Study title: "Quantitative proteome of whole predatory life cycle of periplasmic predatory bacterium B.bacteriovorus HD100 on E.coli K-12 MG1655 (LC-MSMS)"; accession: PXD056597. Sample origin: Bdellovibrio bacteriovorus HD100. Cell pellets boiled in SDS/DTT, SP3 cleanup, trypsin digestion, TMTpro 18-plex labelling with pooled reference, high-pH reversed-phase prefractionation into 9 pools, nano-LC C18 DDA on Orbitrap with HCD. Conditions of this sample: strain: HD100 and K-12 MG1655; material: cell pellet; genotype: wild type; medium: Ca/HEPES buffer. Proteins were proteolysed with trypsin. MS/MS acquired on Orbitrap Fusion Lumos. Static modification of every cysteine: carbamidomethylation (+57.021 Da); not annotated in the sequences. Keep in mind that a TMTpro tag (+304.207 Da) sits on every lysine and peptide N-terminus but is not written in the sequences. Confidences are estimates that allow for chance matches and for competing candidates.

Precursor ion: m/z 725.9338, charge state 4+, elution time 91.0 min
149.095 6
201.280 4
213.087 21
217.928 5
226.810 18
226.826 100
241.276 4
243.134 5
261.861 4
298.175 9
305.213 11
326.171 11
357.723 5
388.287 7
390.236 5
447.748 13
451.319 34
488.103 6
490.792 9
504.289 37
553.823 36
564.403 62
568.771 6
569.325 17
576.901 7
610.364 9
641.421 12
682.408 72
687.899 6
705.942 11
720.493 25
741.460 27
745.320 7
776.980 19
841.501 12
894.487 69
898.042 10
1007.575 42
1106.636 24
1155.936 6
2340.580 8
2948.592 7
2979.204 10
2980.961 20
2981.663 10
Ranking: {"TYLPDIVIEAAEEKGVIK": "99%"}
PTMs: only the fixed ones
Monoisotopic mass: 2899.7092 Da
Share of listed intensity explained: 58%
Cleavages seen: 14 of 17
Order not fixed by the main ion series: T1-Y2, P4-D5, G15-V16
Annotation: 213.087: int(PD) | 243.134: int(IE) | 305.213: tag ion | 326.171: int(LPD) | 451.319: y1 | 564.403: y2 | 569.325: b2 | 576.901: y5(2+) | 641.421: y6(2+) | 682.408: b3 | 705.942: y7(2+) | 720.493: y4 | 741.460: y8(2+) | 776.980: y9(2+) | 841.501: y10(2+) | 894.487: b5 | 898.042: y11(2+) | 1007.575: b6 | 1106.636: b7